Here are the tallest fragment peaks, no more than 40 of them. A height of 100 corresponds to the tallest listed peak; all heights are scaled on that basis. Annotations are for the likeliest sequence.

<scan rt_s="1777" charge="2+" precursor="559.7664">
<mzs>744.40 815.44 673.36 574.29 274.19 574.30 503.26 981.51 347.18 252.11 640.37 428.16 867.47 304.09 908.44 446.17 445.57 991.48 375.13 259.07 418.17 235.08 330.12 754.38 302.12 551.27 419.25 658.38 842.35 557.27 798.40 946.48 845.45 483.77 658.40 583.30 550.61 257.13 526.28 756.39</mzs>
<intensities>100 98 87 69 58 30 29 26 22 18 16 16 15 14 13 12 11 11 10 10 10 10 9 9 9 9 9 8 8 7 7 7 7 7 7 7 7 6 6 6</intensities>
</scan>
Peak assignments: 274.19 = y2 +VR; 673.36 = y6; 744.40 = y7 +A; 375.13 = b4; 446.17 = b5 +A; 428.16 = b5-H2O; 418.17 = a5; 551.27 = parent-NH3(2+)
Call: [Acetyl]-M[Oxidation]AGGADRGAVR (40%)
Precursor neutral mass: 1117.518 Da

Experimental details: Organism(s): Caulobacter vibrioides NA1000. Conditions of this sample: strain: NA1000; material: whole cells. Proteins were proteolysed with trypsin. What were the spectra measured on? timsTOF Pro.